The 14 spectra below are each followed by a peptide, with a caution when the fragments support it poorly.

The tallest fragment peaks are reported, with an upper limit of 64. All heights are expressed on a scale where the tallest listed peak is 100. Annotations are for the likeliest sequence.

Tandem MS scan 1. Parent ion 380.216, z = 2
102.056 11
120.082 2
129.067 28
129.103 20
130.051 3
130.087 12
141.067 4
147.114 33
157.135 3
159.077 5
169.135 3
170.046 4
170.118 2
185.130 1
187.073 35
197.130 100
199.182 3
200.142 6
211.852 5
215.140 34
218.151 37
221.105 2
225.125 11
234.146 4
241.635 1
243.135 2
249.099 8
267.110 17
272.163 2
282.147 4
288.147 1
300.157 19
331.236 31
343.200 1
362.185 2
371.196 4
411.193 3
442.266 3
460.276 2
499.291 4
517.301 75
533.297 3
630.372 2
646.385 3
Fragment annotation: a1+ 102.056; y1-H2O+ 129.103; y1-NH3+ 130.087; y1+ 147.114; LA-CO internal 157.135; GE-CO internal 159.077; LA internal 185.130; GE internal 187.073; y2-H2O+ 200.142; a2+ 215.140; y2+ 218.151; b2-H2O+ 225.125; b2+ 243.135; a3+ 272.163; b3-H2O+ 282.147; b3+ 300.157; y3+ 331.236; GELA internal 371.196; b4-H2O+ 411.193; y4-H2O+ 442.266; y4+ 460.276; y5-H2O+ 499.291; y5+ 517.301
Ranked matches:
1. EIGELAK (98%)
Calculated monoisotopic mass: 758.4174 Da
Bonds covered: 5 of 6
Species: Bacillus subtilis

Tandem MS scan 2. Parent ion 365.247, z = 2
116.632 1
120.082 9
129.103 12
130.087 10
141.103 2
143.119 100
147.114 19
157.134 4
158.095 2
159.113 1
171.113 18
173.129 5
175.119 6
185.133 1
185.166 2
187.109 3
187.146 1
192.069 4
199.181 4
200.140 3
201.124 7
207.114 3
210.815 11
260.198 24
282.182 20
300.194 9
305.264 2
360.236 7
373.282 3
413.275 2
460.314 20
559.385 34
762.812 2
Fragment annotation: y1-H2O+ 129.103; y1-NH3+ 130.087; a2+ 143.119; y1+ 147.114; VS-CO internal 159.113; b2+ 171.113; SI-CO internal 173.129; VS internal 187.109; SI internal 201.124; y2+ 260.198; LVS-H2O internal 282.182; LVS internal 300.194; y3+ 373.282; LVSI internal 413.275; y4+ 460.314; y5+ 559.385
Ranked matches:
1. GLVSIIK (85%)
2. something else (15%)
Calculated monoisotopic mass: 728.4796 Da
Bonds covered: 5 of 6
Species: Bacillus subtilis

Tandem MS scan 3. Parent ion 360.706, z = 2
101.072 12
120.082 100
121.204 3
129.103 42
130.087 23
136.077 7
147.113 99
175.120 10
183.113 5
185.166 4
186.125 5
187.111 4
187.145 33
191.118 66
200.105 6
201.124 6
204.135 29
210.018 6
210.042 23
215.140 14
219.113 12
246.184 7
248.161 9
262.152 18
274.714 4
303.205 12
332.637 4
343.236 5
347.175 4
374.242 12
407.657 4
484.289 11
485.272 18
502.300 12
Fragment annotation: immonium Q 101.072; immonium F 120.082; y1-H2O+ 129.103; y1-NH3+ 130.087; y1+ 147.113; y2-H2O+ 186.125; y2-NH3+ 187.111; a2+ 191.118; QA internal 200.105; y2+ 204.135; b2+ 219.113; y3+ 303.205; b3+ 347.175; y4+ 374.242; y5-NH3+ 485.272; y5+ 502.300
Ranked matches:
1. AFQAVGK (85%)
2. something else (15%)
Calculated monoisotopic mass: 719.3966 Da
Bonds covered: 5 of 6
Species: Bacillus subtilis

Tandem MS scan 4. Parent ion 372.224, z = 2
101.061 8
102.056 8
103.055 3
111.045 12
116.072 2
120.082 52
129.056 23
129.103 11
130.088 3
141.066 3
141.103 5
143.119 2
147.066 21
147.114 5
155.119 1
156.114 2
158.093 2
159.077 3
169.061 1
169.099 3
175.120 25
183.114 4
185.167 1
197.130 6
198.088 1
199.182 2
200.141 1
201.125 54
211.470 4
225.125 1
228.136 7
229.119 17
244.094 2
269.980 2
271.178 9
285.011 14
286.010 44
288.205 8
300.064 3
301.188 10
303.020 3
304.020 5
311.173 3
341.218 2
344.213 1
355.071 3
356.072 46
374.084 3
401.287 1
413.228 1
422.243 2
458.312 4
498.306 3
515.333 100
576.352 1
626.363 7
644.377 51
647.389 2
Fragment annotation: immonium E 102.056; y1-NH3+ 158.093; y1+ 175.120; a2+ 201.125; GGI internal 228.136; b2+ 229.119; EGG internal 244.094; y2-NH3+ 271.178; y2+ 288.205; GGII internal 341.218; y3+ 401.287; y4+ 458.312; y5-NH3+ 498.306; y5+ 515.333; y6-H2O+ 626.363; y6+ 644.377
Ranked matches:
1. VEGGIIR (98%)
Calculated monoisotopic mass: 742.4337 Da
Bonds covered: 6 of 6
Species: Bacillus subtilis

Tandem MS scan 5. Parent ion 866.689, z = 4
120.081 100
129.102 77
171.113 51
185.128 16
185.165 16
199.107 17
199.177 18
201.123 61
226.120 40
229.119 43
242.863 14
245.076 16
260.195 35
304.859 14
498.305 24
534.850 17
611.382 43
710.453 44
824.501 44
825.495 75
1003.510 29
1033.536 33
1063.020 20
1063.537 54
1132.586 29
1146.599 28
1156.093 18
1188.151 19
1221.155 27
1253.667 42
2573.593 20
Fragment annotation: nothing assigned
Ranked matches: not identified

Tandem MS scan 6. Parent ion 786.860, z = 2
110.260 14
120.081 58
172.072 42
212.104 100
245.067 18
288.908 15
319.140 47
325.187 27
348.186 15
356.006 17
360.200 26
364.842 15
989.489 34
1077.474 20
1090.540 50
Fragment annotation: immonium F 120.081; b2+ 172.072; b3+ 319.140; y3+ 360.200
Ranked matches:
1. GNFIDM(ox)QYLDANR (80%)
2. something else (20%)

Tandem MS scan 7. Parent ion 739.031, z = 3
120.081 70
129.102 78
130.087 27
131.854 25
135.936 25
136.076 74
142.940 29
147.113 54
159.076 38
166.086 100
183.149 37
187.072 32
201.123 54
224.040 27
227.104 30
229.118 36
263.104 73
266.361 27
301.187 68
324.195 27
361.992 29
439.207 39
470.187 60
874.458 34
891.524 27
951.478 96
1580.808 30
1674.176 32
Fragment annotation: nothing assigned
Ranked matches: none found

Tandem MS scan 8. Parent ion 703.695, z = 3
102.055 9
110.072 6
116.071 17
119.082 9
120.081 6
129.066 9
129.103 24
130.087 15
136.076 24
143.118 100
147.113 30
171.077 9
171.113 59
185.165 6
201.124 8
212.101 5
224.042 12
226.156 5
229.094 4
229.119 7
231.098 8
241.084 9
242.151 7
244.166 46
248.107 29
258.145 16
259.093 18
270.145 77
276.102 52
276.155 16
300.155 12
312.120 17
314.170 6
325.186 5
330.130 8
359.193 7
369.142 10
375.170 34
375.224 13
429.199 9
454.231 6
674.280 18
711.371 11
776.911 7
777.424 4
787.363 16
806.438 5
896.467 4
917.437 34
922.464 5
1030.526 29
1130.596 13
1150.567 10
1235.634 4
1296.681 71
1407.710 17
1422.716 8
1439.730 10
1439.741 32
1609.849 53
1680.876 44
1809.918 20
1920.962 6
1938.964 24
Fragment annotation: nothing assigned
Ranked matches: no confident match

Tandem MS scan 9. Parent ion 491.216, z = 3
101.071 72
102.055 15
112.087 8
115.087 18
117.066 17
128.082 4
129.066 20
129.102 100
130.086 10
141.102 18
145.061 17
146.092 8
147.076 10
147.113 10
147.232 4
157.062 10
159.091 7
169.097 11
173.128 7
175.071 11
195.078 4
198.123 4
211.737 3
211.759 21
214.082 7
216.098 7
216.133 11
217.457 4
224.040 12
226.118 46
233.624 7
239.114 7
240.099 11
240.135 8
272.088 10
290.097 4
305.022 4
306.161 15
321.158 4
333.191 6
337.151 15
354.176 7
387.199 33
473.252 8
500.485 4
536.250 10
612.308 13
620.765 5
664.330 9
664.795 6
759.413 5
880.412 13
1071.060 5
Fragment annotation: immonium E 102.055; immonium R-NH3 112.087; a2+ 117.066; b2+ 145.061; b3-H2O+ 214.082; y2+ 306.161; y4+ 536.250; y11++ 620.765; y7+ 880.412
Ranked matches:
1. GSSSDSASEKTEMR (80%)
2. something else (20%)

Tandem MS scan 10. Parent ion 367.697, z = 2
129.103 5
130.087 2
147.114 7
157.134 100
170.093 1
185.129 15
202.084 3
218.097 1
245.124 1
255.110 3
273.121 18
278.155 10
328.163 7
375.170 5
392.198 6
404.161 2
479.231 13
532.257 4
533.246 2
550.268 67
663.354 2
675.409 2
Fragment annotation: y1-H2O+ 129.103; y1-NH3+ 130.087; y1+ 147.114; a2+ 157.134; b2+ 185.129; SN internal 202.084; ASN-H2O internal 255.110; ASN internal 273.121; y2+ 278.155; y3-NH3+ 375.170; y3+ 392.198; ASNM internal 404.161; y4+ 479.231; y5-H2O+ 532.257; y5-NH3+ 533.246; y5+ 550.268; y6+ 663.354
Ranked matches:
1. AIASNMK (99%)
Calculated monoisotopic mass: 733.3793 Da
Bonds covered: 6 of 6
Species: Bacillus subtilis

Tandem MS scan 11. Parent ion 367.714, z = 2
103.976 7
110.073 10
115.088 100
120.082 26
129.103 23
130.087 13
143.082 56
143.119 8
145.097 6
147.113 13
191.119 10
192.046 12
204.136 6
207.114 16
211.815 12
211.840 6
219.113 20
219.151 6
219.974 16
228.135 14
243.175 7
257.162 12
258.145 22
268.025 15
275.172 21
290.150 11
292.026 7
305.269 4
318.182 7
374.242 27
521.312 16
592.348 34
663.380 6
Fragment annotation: a2+ 115.088; immonium F 120.082; y1-H2O+ 129.103; y1-NH3+ 130.087; b2+ 143.082; y1+ 147.113; AF-CO internal 191.119; AF internal 219.113; VQ internal 228.135; y2-H2O+ 257.162; y2-NH3+ 258.145; y2+ 275.172; AAF internal 290.150; AFV internal 318.182; y3+ 374.242; y4+ 521.312; y5+ 592.348; y6+ 663.380
Ranked matches:
1. AAAFVQK (98%)
Calculated monoisotopic mass: 733.4123 Da
Bonds covered: 6 of 6
Species: Bacillus subtilis

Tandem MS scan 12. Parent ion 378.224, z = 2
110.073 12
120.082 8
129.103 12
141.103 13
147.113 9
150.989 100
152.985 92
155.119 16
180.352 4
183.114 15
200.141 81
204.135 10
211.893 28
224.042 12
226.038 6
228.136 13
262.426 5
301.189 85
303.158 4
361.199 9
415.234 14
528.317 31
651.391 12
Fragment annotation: y1-H2O+ 129.103; y1+ 147.113; a2+ 200.141; y2+ 204.135; b2+ 228.136; y3+ 301.189; y4+ 415.234; y5+ 528.317
Ranked matches:
1. NILNPGK (90%)
Calculated monoisotopic mass: 754.4337 Da
Bonds covered: 5 of 6
Species: Bacillus subtilis

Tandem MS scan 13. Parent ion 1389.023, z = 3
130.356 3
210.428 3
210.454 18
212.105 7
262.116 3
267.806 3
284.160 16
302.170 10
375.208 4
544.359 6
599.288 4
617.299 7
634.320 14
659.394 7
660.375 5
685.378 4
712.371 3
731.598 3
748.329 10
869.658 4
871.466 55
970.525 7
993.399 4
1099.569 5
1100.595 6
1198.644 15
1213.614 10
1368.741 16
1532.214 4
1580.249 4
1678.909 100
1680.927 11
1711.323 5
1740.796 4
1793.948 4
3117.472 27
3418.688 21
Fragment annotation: PN internal 212.105; b3-H2O+ 284.160; b3+ 302.170; y4+ 544.359; b6-NH3+ 617.299; b6+ 634.320; y5+ 659.394; PFC[+71.0371]TID internal 748.329; y7+ 871.466; y8+ 970.525; y9+ 1099.569; y10+ 1198.644; y21++ 1213.614; y12+ 1368.741; y15+ 1678.909; y16+ 1793.948; y31+ 3418.688
Ranked matches:
1. STLFNAITQAGAESANYPFC[+71.0371]TIDPNVGIVEVPDDRLQK (90%)
Species: Bacillus subtilis

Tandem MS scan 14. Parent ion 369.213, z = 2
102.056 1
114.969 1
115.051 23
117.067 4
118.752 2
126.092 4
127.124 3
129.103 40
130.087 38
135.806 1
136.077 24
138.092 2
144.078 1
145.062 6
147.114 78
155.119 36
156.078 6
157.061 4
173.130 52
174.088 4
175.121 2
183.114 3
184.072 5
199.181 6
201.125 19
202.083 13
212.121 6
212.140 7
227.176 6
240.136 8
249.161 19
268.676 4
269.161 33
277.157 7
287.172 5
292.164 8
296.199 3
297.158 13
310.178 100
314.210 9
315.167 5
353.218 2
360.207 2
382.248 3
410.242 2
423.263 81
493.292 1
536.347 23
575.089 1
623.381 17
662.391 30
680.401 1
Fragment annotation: b2+ 115.051; GS-CO internal 117.067; y1-H2O+ 129.103; y1-NH3+ 130.087; immonium Y 136.077; GS internal 145.062; y1+ 147.114; SI-CO internal 173.130; a3+ 174.088; SI-H2O internal 183.114; b3-H2O+ 184.072; II-CO internal 199.181; SI internal 201.125; b3+ 202.083; II internal 227.176; IY-CO internal 249.161; y4++ 268.676; IY internal 277.157; a4+ 287.172; SII-H2O internal 296.199; b4-H2O+ 297.158; y2+ 310.178; SII internal 314.210; b4+ 315.167; precursor-H2O++ 360.207; b5-H2O+ 410.242; y3+ 423.263; y4+ 536.347; y5+ 623.381; y6-H2O+ 662.391; y6+ 680.401
Ranked matches:
1. GGSIIYK (98%)
Calculated monoisotopic mass: 736.4119 Da
Bonds covered: 6 of 6
Species: Bacillus subtilis

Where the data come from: organism=Bacillus subtilis subsp. subtilis str. 168. Proteolysis was carried out with trypsin. Recorded on Q Exactive.